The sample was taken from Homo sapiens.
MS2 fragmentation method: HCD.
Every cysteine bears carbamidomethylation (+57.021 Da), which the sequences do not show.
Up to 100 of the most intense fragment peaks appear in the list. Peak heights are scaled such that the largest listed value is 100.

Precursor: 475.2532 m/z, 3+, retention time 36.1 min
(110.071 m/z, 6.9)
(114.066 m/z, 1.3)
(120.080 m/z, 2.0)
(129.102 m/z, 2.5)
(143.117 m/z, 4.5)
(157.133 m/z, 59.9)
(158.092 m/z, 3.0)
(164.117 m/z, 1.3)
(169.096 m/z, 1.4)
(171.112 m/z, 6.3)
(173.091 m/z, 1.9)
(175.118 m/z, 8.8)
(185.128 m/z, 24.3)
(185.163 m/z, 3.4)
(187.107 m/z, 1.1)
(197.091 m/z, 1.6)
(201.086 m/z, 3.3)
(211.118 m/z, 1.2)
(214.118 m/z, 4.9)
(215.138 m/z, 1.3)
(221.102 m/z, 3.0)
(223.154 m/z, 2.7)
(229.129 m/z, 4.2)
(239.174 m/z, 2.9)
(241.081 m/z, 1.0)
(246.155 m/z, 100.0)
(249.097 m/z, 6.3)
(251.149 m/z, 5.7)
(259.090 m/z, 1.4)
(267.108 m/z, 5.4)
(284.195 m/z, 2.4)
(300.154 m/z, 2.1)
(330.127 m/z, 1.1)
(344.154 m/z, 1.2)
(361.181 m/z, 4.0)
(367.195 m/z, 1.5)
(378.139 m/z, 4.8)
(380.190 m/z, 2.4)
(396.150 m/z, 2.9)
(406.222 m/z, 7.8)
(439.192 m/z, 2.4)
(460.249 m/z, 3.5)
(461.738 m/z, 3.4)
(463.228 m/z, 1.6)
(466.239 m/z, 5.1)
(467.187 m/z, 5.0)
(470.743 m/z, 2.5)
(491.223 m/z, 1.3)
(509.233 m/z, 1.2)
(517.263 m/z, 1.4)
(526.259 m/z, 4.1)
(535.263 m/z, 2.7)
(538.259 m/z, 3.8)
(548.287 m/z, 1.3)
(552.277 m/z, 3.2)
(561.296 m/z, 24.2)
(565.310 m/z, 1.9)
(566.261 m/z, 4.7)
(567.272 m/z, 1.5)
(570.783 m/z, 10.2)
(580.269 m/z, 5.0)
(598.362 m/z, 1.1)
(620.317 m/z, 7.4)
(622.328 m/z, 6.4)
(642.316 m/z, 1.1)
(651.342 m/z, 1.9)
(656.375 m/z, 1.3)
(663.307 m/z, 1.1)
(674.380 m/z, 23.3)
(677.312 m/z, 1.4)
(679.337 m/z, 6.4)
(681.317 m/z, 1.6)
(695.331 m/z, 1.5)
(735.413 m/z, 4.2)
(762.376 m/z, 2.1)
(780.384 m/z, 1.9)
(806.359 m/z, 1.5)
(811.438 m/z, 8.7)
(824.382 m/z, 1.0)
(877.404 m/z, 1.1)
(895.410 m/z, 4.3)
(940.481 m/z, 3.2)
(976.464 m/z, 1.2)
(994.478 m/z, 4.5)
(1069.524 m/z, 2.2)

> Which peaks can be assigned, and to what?
110.071 (immonium H), 143.117 (internal VA-CO), 157.133 (a2), 158.092 (y1-NH3), 171.112 (internal VA), 173.091 (internal AE-CO), 175.118 (y1), 185.128 (b2), 201.086 (internal AE), 215.138 (internal LT), 223.154 (internal HL-CO), 229.129 (y2-NH3), 241.081 (internal EE-H2O), 246.155 (y2), 249.097 (internal EH-H2O), 251.149 (internal HL), 259.090 (internal EE), 267.108 (internal EH), 284.195 (b3), 300.154 (internal VAE), 330.127 (internal AEE), 344.154 (y3-NH3), 361.181 (y3), 378.139 (internal EEH-H2O), 380.190 (internal EHL), 396.150 (internal EEH), 406.222 (y7++), 460.249 (y4), 461.738 (y8-H2O++), 467.187 (internal AEEH), 470.743 (y8++), 509.233 (internal EEHL), 526.259 (y9-H2O++), 535.263 (y9++), 561.296 (y5), 570.783 (y10++), 620.317 (y11++), 656.375 (y6-H2O), 674.380 (y6), 811.438 (y7), 940.481 (y8), 1069.524 (y9)

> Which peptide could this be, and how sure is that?
ALVAEEHLTVDAR [almost certain, 99%]

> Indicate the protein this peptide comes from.
ADP-sugar pyrophosphatase (NUDT5, Q9UKK9), residues 184 to 196.

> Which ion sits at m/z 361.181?
Peak m/z 361.181 -> y3: the last 3 residues (DAR), charge 1+.

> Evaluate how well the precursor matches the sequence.
The m/z should be 475.2562 in theory, so the error is -6.3 ppm.